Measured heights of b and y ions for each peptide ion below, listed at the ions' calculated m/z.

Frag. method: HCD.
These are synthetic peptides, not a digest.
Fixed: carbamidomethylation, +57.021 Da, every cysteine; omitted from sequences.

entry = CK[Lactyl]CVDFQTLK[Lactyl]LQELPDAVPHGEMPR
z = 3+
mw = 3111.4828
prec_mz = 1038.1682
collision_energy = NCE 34
# M/Z;height;Annotation
175.119;128;y1
272.172;49;y2
361.154;23;b2
363.671;61;y6²⁺
403.212;51;y3
412.198;84;y7²⁺
589.276;148;y5
603.290;98;y11²⁺
726.335;47;y6
823.388;818;y7
922.456;78;y8
944.983;27;y16²⁺
993.493;267;y9
1096.024;73;b17²⁺
1108.520;60;y10
1205.573;999;y11
1262.614;999;b20²⁺
1318.657;178;y12
1447.700;90;y13
1575.758;118;y14
1688.842;87;y15
2004.977;32;b15
//

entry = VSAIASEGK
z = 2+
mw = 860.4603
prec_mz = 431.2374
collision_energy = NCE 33
# M/Z;height;Annotation
147.113;999;y1
187.108;103;b2
204.134;83;y2
246.127;26;y5²⁺
258.145;62;b3
333.177;28;y3
338.187;632;y7²⁺
371.229;33;b4
442.266;42;b5
491.246;52;y5
658.341;24;b7
762.399;32;y8
//

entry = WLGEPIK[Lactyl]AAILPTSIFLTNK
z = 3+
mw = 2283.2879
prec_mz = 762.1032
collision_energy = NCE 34
# M/Z;height;Annotation
147.113;282;y1
181.605;110;y3²⁺
261.156;214;y2
300.171;103;b2
357.192;54;b3
362.203;208;y3
448.747;370;b7²⁺
475.287;179;y4
484.266;243;b8²⁺
486.235;169;b4
510.790;137;y9²⁺
622.356;315;y5
696.372;152;b6
735.440;89;y6
822.472;216;y7
896.488;181;b7
923.520;166;y8
967.525;268;b8
1020.572;999;y9
1038.562;475;b9
1133.656;273;y10
1151.646;155;b10
//

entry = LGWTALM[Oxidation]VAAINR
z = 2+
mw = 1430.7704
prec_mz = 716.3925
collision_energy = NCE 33
# M/Z;height;Annotation
171.113;123;b2
175.119;387;y1
289.162;312;y2
357.192;248;b3
395.716;35;y7²⁺
402.246;232;y3
452.258;70;y8²⁺
458.240;175;b4
473.283;571;y4
529.277;133;b5
544.320;999;y5
642.361;35;b6
643.389;826;y6
790.424;798;y7
903.508;700;y8
974.545;751;y9
1075.593;501;y10
1261.672;47;y11
1318.694;80;y12
//

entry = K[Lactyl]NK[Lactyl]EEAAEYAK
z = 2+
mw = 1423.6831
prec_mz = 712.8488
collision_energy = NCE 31
# M/Z;height;Annotation
147.113;613;y1
218.150;660;y2
315.166;999;b2
381.213;699;y3
387.187;68;b5²⁺
422.706;59;b6²⁺
458.225;44;b7²⁺
510.256;382;y4
515.282;697;b3
522.746;13;b8²⁺
555.769;89;y9²⁺
581.293;452;y5
604.278;10;b9²⁺
612.791;61;y10²⁺
644.325;213;b4
652.330;542;y6
773.368;81;b5
781.373;638;y7
844.405;123;b6
910.415;914;y8
915.442;96;b7
1044.484;120;b8
1110.531;850;y9
1207.548;118;b9
1224.574;480;y10
1278.585;13;b10
//

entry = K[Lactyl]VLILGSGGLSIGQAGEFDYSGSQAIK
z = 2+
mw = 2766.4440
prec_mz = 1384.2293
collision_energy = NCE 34
# M/Z;height;Annotation
147.113;129;y1
300.192;999;b2
413.276;866;b3
526.360;174;b4
603.346;161;y6
690.378;268;y7
853.441;251;y8
968.468;156;y9
1557.718;174;y15
//

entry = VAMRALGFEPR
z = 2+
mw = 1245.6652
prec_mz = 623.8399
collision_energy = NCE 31
# M/Z;height;Annotation
171.113;999;b2
175.119;260;y1
302.153;497;b3
303.156;38;y5²⁺
350.202;8;b7²⁺
401.214;19;y3
458.254;15;b4
473.267;190;y8²⁺
529.292;42;b5
538.787;194;y9²⁺
548.283;30;y4
574.306;49;y10²⁺
605.304;78;y5
642.376;13;b6
789.425;10;y7
846.465;2;b8
945.526;839;y8
1076.567;677;y9
1147.604;256;y10
//

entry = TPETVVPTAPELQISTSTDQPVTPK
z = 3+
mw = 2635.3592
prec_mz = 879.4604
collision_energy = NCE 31
# M/Z;height;Annotation
147.113;731;y1
199.108;236;b2
244.166;999;y2
328.150;162;b3
345.213;532;y3
429.198;22;b4
444.282;209;y4
528.266;241;b5
541.334;349;y5
627.335;881;b6
669.393;92;y6
724.388;268;b7
784.420;155;y7
822.428;88;y15²⁺
825.435;50;b8
870.954;499;y16²⁺
885.468;108;y8
896.472;386;b9
972.500;207;y9
1073.547;137;y10
1122.568;672;b11
1160.579;454;y11
1235.652;134;b12
1273.663;97;y12
//

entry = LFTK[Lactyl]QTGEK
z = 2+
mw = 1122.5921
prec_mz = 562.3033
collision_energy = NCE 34
# M/Z;height;Annotation
147.113;256;y1
261.160;185;b2
276.155;108;y2
333.177;111;y3
362.207;12;b3
381.703;36;y6²⁺
432.227;97;y7²⁺
434.225;241;y4
489.251;39;b8²⁺
505.761;57;y8²⁺
562.283;194;y5
762.399;328;y6
863.447;999;y7
1010.515;260;y8
//

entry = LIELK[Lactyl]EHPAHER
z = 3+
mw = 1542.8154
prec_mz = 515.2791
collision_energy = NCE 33
# M/Z;height;Annotation
175.119;189;y1
227.175;273;b2
304.162;65;y2
305.159;68;y5²⁺
356.218;45;b3
373.688;120;y6²⁺
438.210;29;y7²⁺
441.220;88;y3
512.258;69;y4
538.268;309;y8²⁺
552.308;15;b9²⁺
594.810;270;y9²⁺
609.310;999;y5
659.331;688;y10²⁺
715.873;152;y11²⁺
746.369;370;y6
875.412;295;y7
1075.528;143;y8
1188.612;33;y9
//